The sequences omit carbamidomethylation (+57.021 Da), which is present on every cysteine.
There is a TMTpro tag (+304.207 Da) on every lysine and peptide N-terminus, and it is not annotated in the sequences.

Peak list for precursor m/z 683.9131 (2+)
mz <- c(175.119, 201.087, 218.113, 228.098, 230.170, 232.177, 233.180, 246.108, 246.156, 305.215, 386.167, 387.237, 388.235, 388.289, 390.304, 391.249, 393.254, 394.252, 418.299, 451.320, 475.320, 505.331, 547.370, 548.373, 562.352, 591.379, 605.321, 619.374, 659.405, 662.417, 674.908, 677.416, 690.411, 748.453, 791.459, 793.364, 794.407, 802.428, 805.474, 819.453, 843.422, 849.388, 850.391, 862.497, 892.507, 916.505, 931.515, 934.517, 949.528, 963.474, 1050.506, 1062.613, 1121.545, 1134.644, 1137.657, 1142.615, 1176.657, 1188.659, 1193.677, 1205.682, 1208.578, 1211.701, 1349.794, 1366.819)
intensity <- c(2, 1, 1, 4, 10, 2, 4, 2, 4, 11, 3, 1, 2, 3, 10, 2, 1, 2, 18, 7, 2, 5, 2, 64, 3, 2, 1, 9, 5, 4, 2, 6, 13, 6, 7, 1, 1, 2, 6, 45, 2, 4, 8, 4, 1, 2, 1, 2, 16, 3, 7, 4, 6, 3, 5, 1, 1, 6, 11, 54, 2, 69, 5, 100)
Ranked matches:
#1 IGPSQEK - low, 60%
Peak annotations: 305.215 whole tag, 390.304 a1, 418.299 b1, 451.320 y1, 475.320 b2, 562.352 y2-H2O, 659.405 b4, 674.908 precursor-H2O^2, 690.411 y3-H2O, 892.507 y5, 916.505 b6, 931.515 y6-H2O, 949.528 y6, 1366.819 precursor

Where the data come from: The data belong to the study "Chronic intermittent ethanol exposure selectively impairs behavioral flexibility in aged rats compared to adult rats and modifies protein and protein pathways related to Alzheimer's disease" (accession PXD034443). Sample species: Rattus norvegicus. Recorded for this sample: material: hippocampus; time: young adult (8 weeks old at start); tmt mix: ethanol gavage and water gavage rats; fraction: 4. Proteins were proteolysed with trypsin. The measurements were made on Q Exactive HF.